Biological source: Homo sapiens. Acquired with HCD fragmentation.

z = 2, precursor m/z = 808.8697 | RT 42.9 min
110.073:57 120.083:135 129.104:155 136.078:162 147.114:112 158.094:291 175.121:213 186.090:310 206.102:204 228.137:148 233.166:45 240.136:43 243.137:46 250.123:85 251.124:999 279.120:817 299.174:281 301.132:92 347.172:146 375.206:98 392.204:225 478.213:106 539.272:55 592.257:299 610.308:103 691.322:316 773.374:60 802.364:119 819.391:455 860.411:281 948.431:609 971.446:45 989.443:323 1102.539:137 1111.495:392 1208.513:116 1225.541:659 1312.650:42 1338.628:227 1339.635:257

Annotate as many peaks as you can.
175.12 [y1]; 347.17 [y3]; 478.21 [y4]; 592.26 [y5]; 691.32 [y6]; 819.39 [y7]; 948.43 [y8]; 1111.50 [y9]; 1225.54 [y10]; 1338.63 [y11]; 279.12 [b2]; 392.20 [b3]; 158.09 [y1-NH3]; 802.36 [y7-NH3]; 1208.51 [y10-NH3]; 251.12 [a2]; 228.14 [internal IN]; 375.21 [internal FIN]; 120.08 [immonium F]; 136.08 [immonium Y]; 1339.64 [y11 M+1]

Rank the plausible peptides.
MFINYEQVNMGDR
Probability correct: 0.99

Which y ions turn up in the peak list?
y1, y3, y4, y5, y6, y7, y8, y9, y10 and y11.

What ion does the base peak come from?
m/z 251.124 corresponds to a2, i.e. the first 2 residues (MF), charge 1+, minus CO.